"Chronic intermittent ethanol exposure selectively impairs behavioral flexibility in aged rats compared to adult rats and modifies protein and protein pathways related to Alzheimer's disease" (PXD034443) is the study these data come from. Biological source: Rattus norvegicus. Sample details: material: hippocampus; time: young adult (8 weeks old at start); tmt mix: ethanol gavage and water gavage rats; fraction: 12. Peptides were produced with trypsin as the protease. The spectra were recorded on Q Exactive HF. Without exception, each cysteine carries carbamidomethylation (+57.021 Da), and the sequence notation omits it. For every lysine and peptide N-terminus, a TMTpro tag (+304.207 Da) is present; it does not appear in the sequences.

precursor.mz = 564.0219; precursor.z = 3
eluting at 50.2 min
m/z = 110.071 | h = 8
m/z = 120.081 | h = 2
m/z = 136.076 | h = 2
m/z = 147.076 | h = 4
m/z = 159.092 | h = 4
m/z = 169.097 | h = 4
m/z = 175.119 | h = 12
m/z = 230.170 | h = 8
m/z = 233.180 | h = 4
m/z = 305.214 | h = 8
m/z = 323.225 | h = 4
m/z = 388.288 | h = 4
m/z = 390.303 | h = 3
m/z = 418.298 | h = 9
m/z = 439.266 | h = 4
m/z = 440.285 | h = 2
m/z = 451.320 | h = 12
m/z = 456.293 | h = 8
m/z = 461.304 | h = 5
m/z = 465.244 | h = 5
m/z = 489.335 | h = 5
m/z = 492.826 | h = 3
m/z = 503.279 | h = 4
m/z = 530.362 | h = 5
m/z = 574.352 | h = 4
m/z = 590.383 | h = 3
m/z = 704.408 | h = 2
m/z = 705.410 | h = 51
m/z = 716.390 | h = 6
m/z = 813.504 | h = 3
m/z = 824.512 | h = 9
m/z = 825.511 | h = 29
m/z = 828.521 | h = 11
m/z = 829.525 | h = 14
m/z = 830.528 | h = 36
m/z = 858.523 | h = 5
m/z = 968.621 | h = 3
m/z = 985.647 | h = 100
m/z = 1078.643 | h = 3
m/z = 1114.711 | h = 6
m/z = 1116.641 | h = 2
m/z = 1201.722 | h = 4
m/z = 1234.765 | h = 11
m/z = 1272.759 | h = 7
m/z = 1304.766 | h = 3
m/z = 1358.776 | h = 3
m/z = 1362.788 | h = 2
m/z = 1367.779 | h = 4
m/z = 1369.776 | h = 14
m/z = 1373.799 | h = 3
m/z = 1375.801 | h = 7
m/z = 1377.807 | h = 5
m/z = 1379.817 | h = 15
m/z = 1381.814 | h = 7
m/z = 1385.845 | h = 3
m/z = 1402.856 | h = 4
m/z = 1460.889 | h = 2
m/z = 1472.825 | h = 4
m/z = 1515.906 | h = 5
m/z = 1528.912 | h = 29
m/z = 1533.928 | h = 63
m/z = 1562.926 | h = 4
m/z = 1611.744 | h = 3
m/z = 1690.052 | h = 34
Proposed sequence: LATDPKPAIR [99%]
PTMs: only the fixed ones; Mass error: +0.3 ppm; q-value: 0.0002; Residues the ladder does not order: P5-K6, P7-A8
Assignments: y1 = 175.119, tag ion = 305.214, a1 = 390.303, b1 = 418.298, y4-NH3 = 439.266, y4 = 456.293, b2 = 489.335, b3 = 590.383, b4 = 705.410, y6-NH3 = 968.621, y6 = 985.647, y8 = 1201.722, b6 = 1234.765, y9 = 1272.759, b8 = 1402.856, prec = 1690.052